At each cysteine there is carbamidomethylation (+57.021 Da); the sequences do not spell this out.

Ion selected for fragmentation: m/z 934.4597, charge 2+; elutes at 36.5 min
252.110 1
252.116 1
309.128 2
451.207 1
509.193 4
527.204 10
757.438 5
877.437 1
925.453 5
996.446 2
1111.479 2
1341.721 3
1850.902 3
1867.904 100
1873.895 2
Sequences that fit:
1) GGHGSMPSATIDPVLMAAR (90%)
Theoretical neutral mass: 1866.9080 Da
Share of listed intensity explained: 95%
Backbone bonds with an ion: 6 of 18
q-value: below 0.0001
Species: Caulobacter vibrioides
Neutral mass: 1866.905 Da
Residues whose order the peaks leave open: S5-M6, P7-I11, P13-R19
Fragment annotation:
252.110 1 b3
252.116 1 ?
309.128 2 b4
451.207 1 ?
509.193 4 b6-18
527.204 10 b6
757.438 5 y7
877.437 1 y17^2+
925.453 5 precursor-18^2+
996.446 2 b11
1111.479 2 b12
1341.721 3 y13
1850.902 3 ?
1867.904 100 precursor
1873.895 2 ?

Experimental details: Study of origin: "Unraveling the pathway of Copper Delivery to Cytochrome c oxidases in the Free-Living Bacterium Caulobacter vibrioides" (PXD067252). The sample was prepared from Caulobacter vibrioides NA1000. Protease for the digest: trypsin. Instrument of acquisition: timsTOF Pro.